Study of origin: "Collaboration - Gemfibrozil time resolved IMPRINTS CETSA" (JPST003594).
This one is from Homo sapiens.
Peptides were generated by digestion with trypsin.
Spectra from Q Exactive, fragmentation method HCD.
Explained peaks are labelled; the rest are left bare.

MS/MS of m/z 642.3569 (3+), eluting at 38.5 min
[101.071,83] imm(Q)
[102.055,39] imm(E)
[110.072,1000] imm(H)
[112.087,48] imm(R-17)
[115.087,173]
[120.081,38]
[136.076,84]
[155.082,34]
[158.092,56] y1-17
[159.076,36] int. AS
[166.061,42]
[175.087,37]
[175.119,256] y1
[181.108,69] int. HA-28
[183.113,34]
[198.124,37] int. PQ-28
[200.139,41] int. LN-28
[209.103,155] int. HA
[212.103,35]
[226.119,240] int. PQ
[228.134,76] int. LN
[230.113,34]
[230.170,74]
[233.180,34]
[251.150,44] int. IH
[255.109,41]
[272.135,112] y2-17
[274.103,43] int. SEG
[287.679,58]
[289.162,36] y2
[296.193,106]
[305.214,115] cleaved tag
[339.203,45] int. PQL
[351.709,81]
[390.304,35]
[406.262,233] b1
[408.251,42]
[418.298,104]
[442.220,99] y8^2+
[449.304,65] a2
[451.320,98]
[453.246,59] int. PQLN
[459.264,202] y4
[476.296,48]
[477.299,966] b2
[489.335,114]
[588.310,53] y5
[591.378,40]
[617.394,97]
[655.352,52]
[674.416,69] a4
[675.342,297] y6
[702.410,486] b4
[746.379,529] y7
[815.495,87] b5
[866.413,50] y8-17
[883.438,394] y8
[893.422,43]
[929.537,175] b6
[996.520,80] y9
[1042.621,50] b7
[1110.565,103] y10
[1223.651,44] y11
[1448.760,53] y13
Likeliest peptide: (+304.21)-TAPQLNIHASEGINR [very strong]
Modifications: a TMTpro tag on the N-terminus | Formula: C76[13C]7H138N24[15N]2O26 | Calculated mass: 1924.0451 Da | Mass error: +1.9 ppm | Measured neutral mass: 1924.049 Da | Order not shown by the fragments: P3-Q4, G12-I13